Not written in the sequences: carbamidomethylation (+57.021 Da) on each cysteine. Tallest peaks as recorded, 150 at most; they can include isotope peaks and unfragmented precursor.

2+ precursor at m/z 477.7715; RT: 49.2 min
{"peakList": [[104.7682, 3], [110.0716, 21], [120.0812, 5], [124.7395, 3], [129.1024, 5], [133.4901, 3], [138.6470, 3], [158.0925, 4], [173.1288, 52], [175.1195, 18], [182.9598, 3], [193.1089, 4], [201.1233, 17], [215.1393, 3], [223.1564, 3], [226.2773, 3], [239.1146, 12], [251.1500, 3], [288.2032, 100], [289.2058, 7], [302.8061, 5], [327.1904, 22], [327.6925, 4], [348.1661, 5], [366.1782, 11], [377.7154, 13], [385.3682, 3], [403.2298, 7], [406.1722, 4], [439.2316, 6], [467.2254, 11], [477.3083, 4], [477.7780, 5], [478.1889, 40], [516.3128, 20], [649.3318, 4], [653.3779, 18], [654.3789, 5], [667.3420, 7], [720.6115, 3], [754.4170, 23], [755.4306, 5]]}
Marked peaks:
ion	m/z
y1 +R	175.1195
y2 +I	288.2032
y3 +D	403.2298
y4 +L	516.3128
y5 +H	653.3779
y5^2	327.1904
y6 +T	754.4170
y6^2	377.7154
b2 +SL	201.1233
b4 +TH	439.2316
b6 +LD	667.3420
y1-NH3	158.0925
b6-H2O	649.3318
a2	173.1288
int(LT)	215.1393
int(HL-CO)	223.1564
int(TH)	239.1146
int(HL)	251.1500
int(HLD)	366.1782
int(THLD)	467.2254
immonium H	110.0716
y2 13C	289.2058
y5^2 13C	327.6925
y5 13C	654.3789
Proposed peptide: SLTHLDIR
Probability correct: 98%
Formula: C41H71N13O13 | Explained intensity: 79% | Backbone bonds with an ion: 6 of 7 | Precursor neutral mass: 953.528 Da | Order taken from the database: S1-L2

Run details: Species listed for the study: Mus musculus and Rattus norvegicus. Multi-epitope affinity purifications with many antibodies against synaptic proteins, using solubilized mouse brain membranes, were analysed by label-free MS to map trans-synaptic protein networks; IgG and target-knockout APs serve as negative controls. Knockdown of the tetraspanin T178B in cultured neurons tested its role in the Neurexin-T178-PTPR core module. Enzyme used for proteolysis: trypsin.